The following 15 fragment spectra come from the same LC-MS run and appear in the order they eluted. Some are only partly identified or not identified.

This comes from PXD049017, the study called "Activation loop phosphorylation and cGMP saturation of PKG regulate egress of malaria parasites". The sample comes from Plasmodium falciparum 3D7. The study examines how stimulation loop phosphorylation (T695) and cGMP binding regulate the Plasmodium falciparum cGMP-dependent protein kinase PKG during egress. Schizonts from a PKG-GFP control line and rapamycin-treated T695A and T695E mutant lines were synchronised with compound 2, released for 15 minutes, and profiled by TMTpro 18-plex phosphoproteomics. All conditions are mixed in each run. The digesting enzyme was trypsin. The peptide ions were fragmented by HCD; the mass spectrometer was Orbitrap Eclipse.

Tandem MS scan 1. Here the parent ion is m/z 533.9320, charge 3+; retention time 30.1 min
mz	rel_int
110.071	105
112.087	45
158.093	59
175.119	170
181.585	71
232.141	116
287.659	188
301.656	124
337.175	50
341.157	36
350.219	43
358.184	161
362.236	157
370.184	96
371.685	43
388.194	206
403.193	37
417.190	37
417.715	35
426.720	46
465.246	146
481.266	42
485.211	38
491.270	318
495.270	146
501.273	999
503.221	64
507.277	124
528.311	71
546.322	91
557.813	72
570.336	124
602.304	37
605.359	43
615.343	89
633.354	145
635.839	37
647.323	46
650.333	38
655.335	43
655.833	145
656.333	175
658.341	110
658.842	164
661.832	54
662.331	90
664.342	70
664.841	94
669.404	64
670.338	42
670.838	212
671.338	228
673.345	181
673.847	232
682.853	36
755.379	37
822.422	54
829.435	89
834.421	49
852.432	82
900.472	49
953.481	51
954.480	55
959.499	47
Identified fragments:
- 112.09: imm(R-NH3)
- 158.09: y1-NH3
- 175.12: y1
- 232.14: y2
- 362.24: b1
- 388.19: y4-H3PO4
- 501.27: p-H3PO4^3
- 503.22: y5-H3PO4
- 528.31: b3-H2O
- 546.32: b3
- 557.81: b8^2
- 605.36: a4
- 615.34: b4-H2O
- 633.35: b4
- 635.84: b10-H3PO4^2
First choice: (+304.21)-GPSSPLRDSS(+79.97)GR
Confidence: moderate, 75%
Runners-up: (+304.21)-GPSSPLRDS(+79.97)SGR - very low, 25%
Same sequence; the site is what is uncertain.
Protein match: Early transcribed membrane protein 10.2 (PF3D7_1033200, Q8IJ76)

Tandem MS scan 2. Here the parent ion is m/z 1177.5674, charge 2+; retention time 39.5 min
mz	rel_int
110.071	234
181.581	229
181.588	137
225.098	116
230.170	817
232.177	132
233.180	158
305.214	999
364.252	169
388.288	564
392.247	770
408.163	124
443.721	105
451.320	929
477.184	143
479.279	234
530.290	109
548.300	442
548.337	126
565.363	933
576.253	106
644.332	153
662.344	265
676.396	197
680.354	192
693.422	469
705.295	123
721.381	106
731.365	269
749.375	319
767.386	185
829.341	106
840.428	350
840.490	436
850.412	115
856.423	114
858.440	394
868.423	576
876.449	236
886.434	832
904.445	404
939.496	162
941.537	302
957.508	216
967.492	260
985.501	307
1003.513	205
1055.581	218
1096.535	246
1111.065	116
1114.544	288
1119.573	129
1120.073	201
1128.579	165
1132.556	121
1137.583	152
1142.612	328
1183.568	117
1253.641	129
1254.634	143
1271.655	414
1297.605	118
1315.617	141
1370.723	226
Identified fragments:
- 110.07: imm(H)
- 305.21: whole tag
- 364.25: a1
- 392.25: b1
- 451.32: y1
- 479.28: b2
- 548.30: b3-H2O
- 548.34: y2-NH3
- 565.36: y2
- 662.34: b4-H2O
- 676.40: y3-NH3
- 680.35: b4
- 693.42: y3
- 749.38: b5-H3PO4
- 829.34: b5-H2O
- 840.49: y4
- 886.43: b6-H3PO4
- 941.54: y5
- 985.50: b7-H3PO4
- 1055.58: y6
- 1114.54: b8-H3PO4
- 1128.58: p-H3PO4^2
- 1142.61: y7
- 1253.64: y8-H2O
- 1254.63: y8-NH3
- 1271.66: y8
- 1315.62: b10-H3PO4
- 1370.72: y9
First choice: (+304.21)-SSSNS(+79.97)HVESNTFQNK(+304.21)
Confidence: low, 60%
Runners-up: (+304.21)-SSSNSHVES(+79.97)NTFQNK(+304.21) - very low, 30%; (+304.21)-SSS(+79.97)NSHVESNTFQNK(+304.21) - very low, 5%
Same sequence; the site is what is uncertain.
Protein match: Uncharacterized protein (PF3D7_1353100, Q8IDG9)

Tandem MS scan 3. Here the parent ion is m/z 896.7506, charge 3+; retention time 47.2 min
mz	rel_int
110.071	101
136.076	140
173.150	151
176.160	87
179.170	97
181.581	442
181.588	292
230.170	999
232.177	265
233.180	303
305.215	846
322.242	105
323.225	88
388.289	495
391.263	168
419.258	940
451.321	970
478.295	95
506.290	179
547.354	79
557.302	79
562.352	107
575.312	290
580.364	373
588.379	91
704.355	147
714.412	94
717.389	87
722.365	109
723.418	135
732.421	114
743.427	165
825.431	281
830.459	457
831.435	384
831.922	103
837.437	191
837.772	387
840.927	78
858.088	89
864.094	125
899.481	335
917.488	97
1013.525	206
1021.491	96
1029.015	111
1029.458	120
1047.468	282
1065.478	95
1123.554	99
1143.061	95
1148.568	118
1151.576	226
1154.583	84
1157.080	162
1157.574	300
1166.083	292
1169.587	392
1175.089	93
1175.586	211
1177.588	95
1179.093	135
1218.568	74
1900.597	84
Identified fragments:
- 136.08: imm(Y)
- 305.22: whole tag
- 391.26: a1
- 419.26: b1
- 451.32: y1
- 478.30: a2
- 506.29: b2
- 562.35: y2-H2O
- 575.31: b3-H3PO4
- 580.36: y2
- 704.36: b4-H3PO4
- 723.42: y7-H3PO4^2
- 743.43: y3
- 830.46: y4
- 864.09: p-H3PO4^3
- 899.48: y5-H3PO4
- 1013.53: y6-H3PO4
- 1047.47: b7-H3PO4
First choice: (+304.21)-NSS(+79.97)ENNDK(+304.21)NS(+79.97)SYEK(+304.21)
Confidence: high, 85%
Runners-up: (+304.21)-NSS(+79.97)ENNDK(+304.21)NSS(+79.97)YEK(+304.21) - very low, 10%
Same sequence; the site is what is uncertain.
Modifications: a TMTpro tag on the N-terminus, phosphorylation on S3, a TMTpro tag on K8, phosphorylation on S10 and a TMTpro tag on K14 | Protein match: Nucleoporin NUP205, putative (PF3D7_1364200, A0A5K1K9A0) | Stretches of unproven order: S3-S10

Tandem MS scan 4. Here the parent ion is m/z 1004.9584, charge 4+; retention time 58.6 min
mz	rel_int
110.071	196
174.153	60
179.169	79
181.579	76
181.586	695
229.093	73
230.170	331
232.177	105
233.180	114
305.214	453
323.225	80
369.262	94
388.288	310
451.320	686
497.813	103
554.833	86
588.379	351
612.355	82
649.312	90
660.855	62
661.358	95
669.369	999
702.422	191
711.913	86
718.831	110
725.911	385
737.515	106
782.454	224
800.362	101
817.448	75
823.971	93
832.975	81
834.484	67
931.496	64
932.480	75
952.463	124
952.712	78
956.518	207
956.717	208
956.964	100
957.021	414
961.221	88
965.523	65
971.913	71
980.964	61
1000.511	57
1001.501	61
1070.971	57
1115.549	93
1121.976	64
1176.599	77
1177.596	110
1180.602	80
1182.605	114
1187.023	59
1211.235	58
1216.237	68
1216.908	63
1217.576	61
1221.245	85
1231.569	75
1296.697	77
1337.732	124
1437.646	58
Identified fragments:
- 110.07: imm(H)
- 229.09: NN internal
- 305.21: whole tag
- 369.26: b1^2
- 451.32: y1
- 497.81: b3^2
- 554.83: b4^2
- 588.38: y2
- 660.86: b6-NH3^2
- 661.36: b6-NH3^2+i
- 669.37: b6^2
- 702.42: y3
- 725.91: b7^2
- 737.52: b1
- 782.45: b8^2
- 817.45: y4
- 823.97: b9-H2O^2
- 832.98: b9^2
- 931.50: y5
- 1000.51: y6-H2O
- 1001.50: y6-NH3
- 1115.55: y7-NH3
- 1337.73: b6
First choice: (+304.21)-K(+304.21)QENNDILTTNNNDY(+79.97)S(+79.97)HDNSNDNHK(+304.21)
Confidence: very low, 15%
Runners-up: (+304.21)-K(+304.21)QENNDILTTNNNDYS(+79.97)HDNS(+79.97)NDNHK(+304.21) - very low, 15%; (+304.21)-K(+304.21)QENNDILTT(+79.97)NNNDYS(+79.97)HDNSNDNHK(+304.21) - very low, 15%; (+304.21)-K(+304.21)QENNDILT(+79.97)TNNNDYS(+79.97)HDNSNDNHK(+304.21) - very low, 10%; something else - low, 45%
Same sequence; the site is what is uncertain.

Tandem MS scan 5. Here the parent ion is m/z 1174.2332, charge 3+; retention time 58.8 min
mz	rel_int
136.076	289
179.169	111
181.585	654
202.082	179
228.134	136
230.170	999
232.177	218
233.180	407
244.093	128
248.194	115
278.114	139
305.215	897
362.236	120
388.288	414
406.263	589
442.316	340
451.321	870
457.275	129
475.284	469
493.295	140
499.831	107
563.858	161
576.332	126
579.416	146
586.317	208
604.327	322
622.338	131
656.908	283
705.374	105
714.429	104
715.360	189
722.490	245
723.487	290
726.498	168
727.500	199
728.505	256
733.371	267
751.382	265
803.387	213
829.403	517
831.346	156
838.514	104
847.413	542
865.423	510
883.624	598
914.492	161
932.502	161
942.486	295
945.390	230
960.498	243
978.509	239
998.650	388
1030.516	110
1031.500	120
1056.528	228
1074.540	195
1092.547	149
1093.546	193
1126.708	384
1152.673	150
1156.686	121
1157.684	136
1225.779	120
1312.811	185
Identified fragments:
- 136.08: imm(Y)
- 202.08: NS internal
- 228.13: NI internal
- 244.09: EN internal
- 278.11: NY internal
- 305.22: whole tag
- 406.26: b1
- 442.32: y2^2
- 451.32: y1
- 475.28: b2-H2O
- 493.30: b2
- 499.83: y3^2
- 563.86: y4^2
- 604.33: b3-H2O
- 622.34: b3
- 656.91: y6^2
- 733.37: b4-H2O
- 751.38: b4
- 847.41: b5-H2O
- 865.42: b5
- 883.62: y2
- 960.50: b6-H2O
- 978.51: b6
- 998.65: y3
- 1074.54: b7-H2O
- 1092.55: b7
- 1093.55: b7+i
- 1126.71: y4
- 1225.78: y5
- 1312.81: y6
First choice: (+304.21)-TSEENINYNS(+79.97)NNSNENSVQDK(+304.21)K(+304.21)
Confidence: low, 50%
Runners-up: (+304.21)-TSEENINYNSNNS(+79.97)NENSVQDK(+304.21)K(+304.21) - low, 40%
Same sequence; the site is what is uncertain.
Protein match: RNA-binding protein musashi, putative (PF3D7_0916700, Q8I2Y5)

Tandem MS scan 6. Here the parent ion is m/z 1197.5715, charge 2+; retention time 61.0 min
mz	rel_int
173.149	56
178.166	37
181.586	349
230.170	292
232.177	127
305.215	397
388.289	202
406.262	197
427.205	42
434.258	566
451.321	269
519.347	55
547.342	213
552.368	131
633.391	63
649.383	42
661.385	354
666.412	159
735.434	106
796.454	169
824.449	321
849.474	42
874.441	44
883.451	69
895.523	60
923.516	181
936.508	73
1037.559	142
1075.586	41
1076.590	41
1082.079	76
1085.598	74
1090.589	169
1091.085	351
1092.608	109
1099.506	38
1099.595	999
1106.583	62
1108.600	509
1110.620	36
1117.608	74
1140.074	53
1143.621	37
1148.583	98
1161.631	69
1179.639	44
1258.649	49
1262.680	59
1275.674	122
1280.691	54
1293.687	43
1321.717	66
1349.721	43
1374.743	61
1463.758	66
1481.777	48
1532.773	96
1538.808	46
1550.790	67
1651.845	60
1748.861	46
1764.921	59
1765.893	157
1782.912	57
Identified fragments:
- 305.22: whole tag
- 406.26: a1
- 434.26: b1
- 451.32: y1
- 519.35: a2
- 547.34: b2
- 552.37: y2
- 633.39: a3
- 649.38: y3-NH3
- 661.39: b3
- 666.41: y3
- 735.43: y4-H3PO4
- 796.45: a4
- 824.45: b4
- 849.47: y5-H3PO4
- 895.52: a5
- 923.52: b5
- 936.51: y6-H3PO4
- 1037.56: b6
- 1092.61: y7-H3PO4
- 1106.58: b7-H3PO4
- 1148.58: p-H3PO4^2
- 1262.68: b8-H3PO4
- 1349.72: b9-H3PO4
- 1463.76: b10-H3PO4
First choice: (+304.21)-ELNYVNS(+79.97)RSNS(+79.97)NTK(+304.21)
Confidence: moderate, 80%
Runners-up: (+304.21)-ELNYVNSRS(+79.97)NS(+79.97)NTK(+304.21) - very low, 20%
Same sequence; the site is what is uncertain.
Protein match: SNF2 helicase, putative (PF3D7_0624600, C6KT82)

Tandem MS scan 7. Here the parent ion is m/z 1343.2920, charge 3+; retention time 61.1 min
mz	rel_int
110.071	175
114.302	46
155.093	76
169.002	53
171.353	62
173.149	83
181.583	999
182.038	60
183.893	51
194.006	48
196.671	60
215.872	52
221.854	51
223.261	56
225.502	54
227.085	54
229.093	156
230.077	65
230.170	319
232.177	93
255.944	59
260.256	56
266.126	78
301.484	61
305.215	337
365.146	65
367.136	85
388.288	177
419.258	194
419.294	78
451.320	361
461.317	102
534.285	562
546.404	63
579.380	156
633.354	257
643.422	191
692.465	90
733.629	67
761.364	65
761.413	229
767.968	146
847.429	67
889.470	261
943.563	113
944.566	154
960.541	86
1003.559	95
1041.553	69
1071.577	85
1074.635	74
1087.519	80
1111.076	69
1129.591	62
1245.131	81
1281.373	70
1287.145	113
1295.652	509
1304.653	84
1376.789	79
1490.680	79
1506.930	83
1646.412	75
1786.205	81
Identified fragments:
- 110.07: imm(H)
- 305.22: whole tag
- 367.14: NDH internal
- 419.26: b1
- 451.32: y1
- 534.29: b2
- 579.38: y2
- 633.35: b3
- 692.47: y3
- 761.41: b4
- 889.47: b5
- 943.56: y5
First choice: (+304.21)-NDVQQINNS(+79.97)QNNNDNYVHQMTNDHNIQK(+304.21)
Confidence: moderate, 65%
Runners-up: (+304.21)-NDVQQINNSQNNNDNYVHQMT(+79.97)NDHNIQK(+304.21) - very low, 15%; (+304.21)-NDVQQINNSQNNNDNY(+79.97)VHQMTNDHNIQK(+304.21) - very low, 10%
Same sequence; the site is what is uncertain.
Protein match: H(+)-exporting diphosphatase (PF3D7_1235200, Q8I570)

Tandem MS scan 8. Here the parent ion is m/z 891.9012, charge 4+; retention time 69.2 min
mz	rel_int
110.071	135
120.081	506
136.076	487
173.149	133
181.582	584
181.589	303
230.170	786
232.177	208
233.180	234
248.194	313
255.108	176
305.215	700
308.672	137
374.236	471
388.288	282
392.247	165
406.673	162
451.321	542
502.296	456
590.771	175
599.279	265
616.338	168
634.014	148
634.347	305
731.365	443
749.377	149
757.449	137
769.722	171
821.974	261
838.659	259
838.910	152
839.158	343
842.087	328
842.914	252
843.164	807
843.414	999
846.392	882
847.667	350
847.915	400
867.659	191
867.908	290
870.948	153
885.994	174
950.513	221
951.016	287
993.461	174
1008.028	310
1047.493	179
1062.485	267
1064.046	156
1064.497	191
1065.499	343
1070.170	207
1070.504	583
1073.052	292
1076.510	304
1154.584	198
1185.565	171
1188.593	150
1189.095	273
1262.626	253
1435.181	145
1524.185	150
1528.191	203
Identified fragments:
- 120.08: imm(F)
- 136.08: imm(Y)
- 305.22: whole tag
- 451.32: y1
- 502.30: b2-H3PO4
- 616.34: b3-H3PO4
- 634.01: y10^3
- 634.35: y10^3+i
- 731.37: b4-H3PO4
- 769.72: y13^3
- 846.39: b5-H3PO4
- 885.99: y9^2
- 950.51: y10^2
- 951.02: y10^2+i
- 993.46: b6-H3PO4
- 1008.03: y11^2
- 1064.05: y12-NH3^2
- 1188.59: y14-H3PO4^2
- 1189.10: y14-H3PO4^2+i
First choice: (+304.21)-S(+79.97)QNDDFS(+79.97)YEDEEEMNRNNK(+304.21)K(+304.21)
Confidence: high, 85%
Runners-up: (+304.21)-S(+79.97)QNDDFSY(+79.97)EDEEEMNRNNK(+304.21)K(+304.21) - very low, 15%
Same sequence; the site is what is uncertain.
Modifications: a TMTpro tag on the N-terminus, phosphorylation on S1, phosphorylation on S7, a TMTpro tag on K19 and a TMTpro tag on K20 | Protein match: Uncharacterized protein (PF3D7_0307700, O97255) | Stretches of unproven order: S1-S7, Y8-E9, E12-K19

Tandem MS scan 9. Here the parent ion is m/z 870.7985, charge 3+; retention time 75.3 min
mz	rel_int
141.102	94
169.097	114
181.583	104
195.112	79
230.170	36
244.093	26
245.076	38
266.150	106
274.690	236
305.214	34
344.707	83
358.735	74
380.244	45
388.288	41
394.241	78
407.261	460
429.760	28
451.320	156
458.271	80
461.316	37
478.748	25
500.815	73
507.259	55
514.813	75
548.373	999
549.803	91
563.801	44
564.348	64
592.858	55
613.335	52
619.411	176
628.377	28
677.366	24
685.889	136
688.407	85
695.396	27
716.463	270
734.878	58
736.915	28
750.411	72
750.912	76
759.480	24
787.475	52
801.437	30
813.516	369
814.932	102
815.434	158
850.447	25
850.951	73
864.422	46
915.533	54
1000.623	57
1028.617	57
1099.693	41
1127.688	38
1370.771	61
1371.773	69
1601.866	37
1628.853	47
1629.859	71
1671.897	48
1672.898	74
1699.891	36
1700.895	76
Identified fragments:
- 141.10: AP-CO internal
- 169.10: AP internal
- 195.11: PP internal
- 244.09: GAD internal
- 245.08: DE internal
- 266.15: APP internal
- 274.69: y2^2
- 305.21: whole tag
- 344.71: b4-H3PO4^2
- 358.74: y4^2
- 394.24: b5-H3PO4^2
- 407.26: y5^2
- 429.76: b6-H3PO4^2
- 451.32: y1
- 458.27: b7-H3PO4^2
- 461.32: b1
- 478.75: b6^2
- 507.26: b7^2
- 514.81: b8-H3PO4^2
- 548.37: y2
- 563.80: b8^2
- 564.35: b9-H3PO4^2
- 592.86: b10-H3PO4^2
- 613.34: b9^2
- 619.41: y3
- 628.38: b11-H3PO4^2
- 677.37: b11^2
- 685.89: b12-H3PO4^2
- 688.41: b4-H3PO4
- 716.46: y4
- 734.88: b12^2
- 750.41: b13-H3PO4^2
- 750.91: b13-H3PO4^2+i
- 787.48: b5-H3PO4
- 813.52: y5
- 814.93: b14-H3PO4^2
- 815.43: b14-H3PO4^2+i
- 850.45: b15-H3PO4^2
- 915.53: b7-H3PO4
- 1028.62: b8-H3PO4
- 1127.69: b9-H3PO4
- 1370.77: b12-H3PO4
- 1371.77: b12-H3PO4+i
- 1628.85: b14-H3PO4
- 1629.86: b14-H3PO4+i
- 1699.89: b15-H3PO4
First choice: (+304.21)-RSAS(+79.97)VAGIVGADEEAPPAPK(+304.21)
Confidence: low, 60%
Runners-up: (+304.21)-RS(+79.97)ASVAGIVGADEEAPPAPK(+304.21) - very low, 35%
Same sequence; the site is what is uncertain.
Protein match: Rhoptry-associated protein 1 (PF3D7_1410400, Q8ILZ1)

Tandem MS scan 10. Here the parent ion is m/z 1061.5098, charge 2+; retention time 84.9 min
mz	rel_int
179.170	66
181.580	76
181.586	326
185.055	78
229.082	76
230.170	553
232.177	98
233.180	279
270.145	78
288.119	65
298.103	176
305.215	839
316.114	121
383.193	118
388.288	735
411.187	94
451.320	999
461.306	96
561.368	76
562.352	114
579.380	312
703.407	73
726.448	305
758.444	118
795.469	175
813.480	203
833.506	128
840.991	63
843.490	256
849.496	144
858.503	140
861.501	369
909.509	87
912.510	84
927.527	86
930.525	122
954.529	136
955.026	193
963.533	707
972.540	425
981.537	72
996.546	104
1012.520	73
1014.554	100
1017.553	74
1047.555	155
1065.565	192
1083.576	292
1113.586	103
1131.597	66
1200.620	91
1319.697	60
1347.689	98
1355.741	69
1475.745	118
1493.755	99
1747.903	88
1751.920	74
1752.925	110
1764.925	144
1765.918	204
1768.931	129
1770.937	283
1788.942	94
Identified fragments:
- 229.08: b2
- 298.10: b3-H3PO4
- 305.22: whole tag
- 411.19: b4-H3PO4
- 451.32: y1
- 561.37: y2-H2O
- 562.35: y2-NH3
- 579.38: y2
- 726.45: y3
- 758.44: y8-H3PO4^2
- 795.47: y4-H3PO4
- 843.49: b5-H3PO4
- 909.51: y5-H3PO4
- 930.53: b6-H3PO4
- 996.55: y6-H3PO4
- 1012.52: p-H3PO4^2
- 1017.55: b7-H3PO4
- 1083.58: y7-H3PO4
- 1131.60: b8-H3PO4
First choice: (+42.01)-ADS(+79.97)IK(+304.21)SSNS(+79.97)FQK(+304.21)
Confidence: low, 50%
Runners-up: (+42.01)-ADS(+79.97)IK(+304.21)SS(+79.97)NSFQK(+304.21) - very low, 20%; (+42.01)-ADSIK(+304.21)S(+79.97)SNS(+79.97)FQK(+304.21) - very low, 10%; (+42.01)-ADSIK(+304.21)S(+79.97)S(+79.97)NSFQK(+304.21) - very low, 10%
Same sequence; the site is what is uncertain.
Protein match: Inner membrane complex protein 1c, putative (PF3D7_1003600, Q8IK01)

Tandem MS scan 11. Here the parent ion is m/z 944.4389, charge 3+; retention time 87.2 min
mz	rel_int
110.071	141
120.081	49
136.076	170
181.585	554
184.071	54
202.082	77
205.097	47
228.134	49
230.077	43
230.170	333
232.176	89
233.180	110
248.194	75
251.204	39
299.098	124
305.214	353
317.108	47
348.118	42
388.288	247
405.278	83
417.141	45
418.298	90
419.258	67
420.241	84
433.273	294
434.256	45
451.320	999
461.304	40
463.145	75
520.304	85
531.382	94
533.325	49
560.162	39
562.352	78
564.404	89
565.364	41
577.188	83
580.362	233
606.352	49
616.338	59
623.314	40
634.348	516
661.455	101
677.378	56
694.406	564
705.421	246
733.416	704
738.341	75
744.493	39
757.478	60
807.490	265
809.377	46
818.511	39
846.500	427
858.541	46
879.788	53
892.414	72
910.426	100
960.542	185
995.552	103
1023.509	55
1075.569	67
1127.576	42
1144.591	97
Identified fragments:
- 136.08: imm(Y)
- 184.07: SN-H2O internal
- 202.08: SN internal
- 228.13: LN internal
- 230.08: ND internal
- 299.10: DNS-H2O internal
- 305.21: whole tag
- 317.11: DNS internal
- 405.28: a1
- 433.27: b1
- 451.32: y1
- 520.30: b2
- 562.35: y2-H2O
- 580.36: y2
- 606.35: a3
- 616.34: b3-H2O
- 634.35: b3
- 677.38: y3-NH3
- 694.41: y3
- 705.42: a4
- 733.42: b4
- 807.49: y4
- 818.51: a5
- 846.50: b5
- 960.54: b6
- 995.55: y6
- 1075.57: b7
- 1144.59: b8-H3PO4
First choice: (+304.21)-QSNVLNDS(+79.97)YDDNSGMINEK(+304.21)
Confidence: low, 55%
Runners-up: (+304.21)-QSNVLNDSYDDNS(+79.97)GMINEK(+304.21) - very low, 25%; (+304.21)-QSNVLNDSY(+79.97)DDNSGMINEK(+304.21) - very low, 20%
Same sequence; the site is what is uncertain.
Protein match: Uncharacterized protein (PF3D7_0508900, Q8I414)

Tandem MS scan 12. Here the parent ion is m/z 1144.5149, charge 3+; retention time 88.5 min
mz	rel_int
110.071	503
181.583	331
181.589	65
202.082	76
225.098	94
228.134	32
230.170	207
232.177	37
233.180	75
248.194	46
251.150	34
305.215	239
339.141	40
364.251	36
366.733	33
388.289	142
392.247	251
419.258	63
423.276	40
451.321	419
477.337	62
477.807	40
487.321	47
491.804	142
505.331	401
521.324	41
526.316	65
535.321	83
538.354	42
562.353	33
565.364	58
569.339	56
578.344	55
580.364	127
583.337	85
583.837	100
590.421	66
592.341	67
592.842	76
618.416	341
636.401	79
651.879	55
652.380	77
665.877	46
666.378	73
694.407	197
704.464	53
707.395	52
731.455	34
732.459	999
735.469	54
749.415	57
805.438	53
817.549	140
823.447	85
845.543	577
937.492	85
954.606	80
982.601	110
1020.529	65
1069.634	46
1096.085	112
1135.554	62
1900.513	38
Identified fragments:
- 110.07: imm(H)
- 202.08: SN internal
- 225.10: HS internal
- 228.13: IN internal
- 251.15: IH internal
- 305.22: whole tag
- 339.14: HSN internal
- 364.25: a1
- 392.25: b1
- 451.32: y1
- 477.34: a2
- 487.32: b2-H2O
- 491.80: b6^2
- 505.33: b2
- 526.32: b7-H2O^2
- 535.32: b7^2
- 562.35: y2-H2O
- 580.36: y2
- 583.34: b8-H2O^2
- 583.84: b8-H2O^2+i
- 590.42: a3
- 592.34: b8^2
- 592.84: b8^2+i
- 618.42: b3
- 665.88: b9^2
- 666.38: b9^2+i
- 694.41: y3
- 704.46: a4
- 707.40: b10-H3PO4^2
- 732.46: b4
- 805.44: y4-H2O
- 817.55: a5
- 823.45: y4
- 845.54: b5
- 937.49: y5
- 954.61: a6
- 982.60: b6
- 1020.53: y6-CH4SO
- 1069.63: b7
- 1135.55: y7-CH4SO
First choice: (+304.21)-SLINIHSNFT(+79.97)TEESC(+57.02)DDM(+15.99)NENEK(+304.21)
Confidence: moderate, 75%
Runners-up: (+304.21)-SLINIHSNFTTEES(+79.97)C(+57.02)DDM(+15.99)NENEK(+304.21) - very low, 15%; (+304.21)-SLINIHSNFTT(+79.97)EESC(+57.02)DDM(+15.99)NENEK(+304.21) - very low, 5%
Same sequence; the site is what is uncertain.
Protein match: Protein transport protein SEC7, putative (PF3D7_1442900, Q8IL42)

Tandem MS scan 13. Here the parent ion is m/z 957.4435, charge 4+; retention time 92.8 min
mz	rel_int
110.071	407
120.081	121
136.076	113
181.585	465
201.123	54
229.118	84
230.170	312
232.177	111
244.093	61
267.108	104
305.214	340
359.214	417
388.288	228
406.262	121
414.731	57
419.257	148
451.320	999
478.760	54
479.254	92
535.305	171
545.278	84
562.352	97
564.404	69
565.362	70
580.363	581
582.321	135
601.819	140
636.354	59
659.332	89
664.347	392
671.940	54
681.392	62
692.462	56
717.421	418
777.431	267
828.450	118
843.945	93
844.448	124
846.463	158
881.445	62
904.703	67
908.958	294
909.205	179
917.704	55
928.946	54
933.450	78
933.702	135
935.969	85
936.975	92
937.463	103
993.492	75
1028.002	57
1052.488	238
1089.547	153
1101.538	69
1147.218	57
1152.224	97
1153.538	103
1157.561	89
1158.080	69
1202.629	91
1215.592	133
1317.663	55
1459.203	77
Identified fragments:
- 110.07: imm(H)
- 120.08: imm(F)
- 201.12: LD-CO internal
- 229.12: LD internal
- 244.09: DQ internal
- 267.11: EH internal
- 305.21: whole tag
- 359.21: y3^2
- 406.26: b1
- 414.73: y4-H2O^2
- 451.32: y1
- 478.76: y5-H2O^2
- 479.25: y5-NH3^2
- 535.31: b2
- 545.28: y6^2
- 562.35: y2-H2O
- 580.36: y2
- 601.82: y7^2
- 636.35: a3
- 659.33: y8^2
- 664.35: b3
- 717.42: y3
- 777.43: b4
- 828.45: y4-H2O
- 843.95: b9^2
- 844.45: b9^2+i
- 846.46: y4
- 935.97: b11-H3PO4^2
- 937.46: b5
- 1052.49: b6
- 1089.55: y6
- 1153.54: b7
- 1202.63: y7
- 1317.66: y8
First choice: (+304.21)-TEEIC(+57.02)DTTK(+304.21)S(+79.97)DNS(+79.97)FLDIDQEHEK(+304.21)
Confidence: high, 85%
Runners-up: (+304.21)-TEEIC(+57.02)DTT(+79.97)K(+304.21)SDNS(+79.97)FLDIDQEHEK(+304.21) - very low, 10%
Same sequence; the site is what is uncertain.
Modifications: a TMTpro tag on the N-terminus, carbamidomethylation on C5, a TMTpro tag on K9, phosphorylation on S10, phosphorylation on S13 and a TMTpro tag on K23 | Protein match: Uncharacterized protein (PF3D7_0507800, Q8I425) | Stretches of unproven order: T8-K9, S10-L15, D18-Q19

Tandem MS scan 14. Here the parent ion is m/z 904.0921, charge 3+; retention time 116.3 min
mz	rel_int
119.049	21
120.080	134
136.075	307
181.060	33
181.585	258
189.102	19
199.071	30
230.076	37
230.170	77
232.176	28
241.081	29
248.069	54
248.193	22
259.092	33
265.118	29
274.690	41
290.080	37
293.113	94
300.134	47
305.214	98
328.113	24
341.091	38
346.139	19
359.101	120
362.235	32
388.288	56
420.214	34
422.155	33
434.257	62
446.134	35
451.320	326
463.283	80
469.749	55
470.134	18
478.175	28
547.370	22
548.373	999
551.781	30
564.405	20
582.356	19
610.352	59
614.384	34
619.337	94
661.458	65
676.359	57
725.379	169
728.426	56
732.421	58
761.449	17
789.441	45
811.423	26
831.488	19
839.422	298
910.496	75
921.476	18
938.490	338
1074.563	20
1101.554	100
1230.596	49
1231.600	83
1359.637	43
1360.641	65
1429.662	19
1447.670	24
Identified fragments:
- 120.08: imm(F)
- 136.08: imm(Y)
- 230.08: DN internal
- 241.08: EE-H2O internal
- 248.07: SC(+57.02) internal
- 259.09: EE internal
- 265.12: YE-CO internal
- 274.69: y2^2
- 290.08: C(+57.02)E internal
- 293.11: YE internal
- 305.21: whole tag
- 362.24: b1
- 422.16: YEE internal
- 451.32: y1
- 463.28: b2
- 548.37: y2
- 582.36: a3
- 610.35: b3
- 661.46: y3
- 725.38: b4
- 811.42: a5
- 839.42: b5
- 910.50: a6
- 938.49: b6
- 1101.55: b7
- 1230.60: b8
- 1359.64: b9
- 1360.64: b9+i
First choice: (+304.21)-GTFDNVYEESC(+57.02)ES(+79.97)FLPK(+304.21)
Confidence: moderate, 75%
Runners-up: (+304.21)-GTFDNVYEES(+79.97)C(+57.02)ESFLPK(+304.21) - very low, 20%
Same sequence; the site is what is uncertain.
Protein match: Rhoptry protein (PF3D7_1229300, Q8I5C6)

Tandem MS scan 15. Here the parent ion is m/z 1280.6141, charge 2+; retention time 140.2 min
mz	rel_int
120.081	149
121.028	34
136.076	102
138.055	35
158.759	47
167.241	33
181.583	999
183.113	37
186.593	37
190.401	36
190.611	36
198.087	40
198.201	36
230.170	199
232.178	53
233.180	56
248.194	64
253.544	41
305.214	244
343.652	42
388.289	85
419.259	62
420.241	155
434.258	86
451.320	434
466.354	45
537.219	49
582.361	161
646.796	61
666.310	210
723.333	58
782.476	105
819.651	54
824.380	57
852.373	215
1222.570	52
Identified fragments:
- 120.08: imm(F)
- 305.21: whole tag
- 420.24: b1
- 451.32: y1
- 582.36: y2
- 666.31: b3
- 723.33: b4
- 782.48: y4
- 824.38: a5
- 852.37: b5
First choice: (+304.21)-DMDGEIS(+79.97)QEEFLSIMK(+304.21)
Confidence: high, 85%
Runners-up: something else - very low, 15%
Modifications: a TMTpro tag on the N-terminus, phosphorylation on S7 and a TMTpro tag on K16 | Stretches of unproven order: M2-D3, I6-L12, S13-I14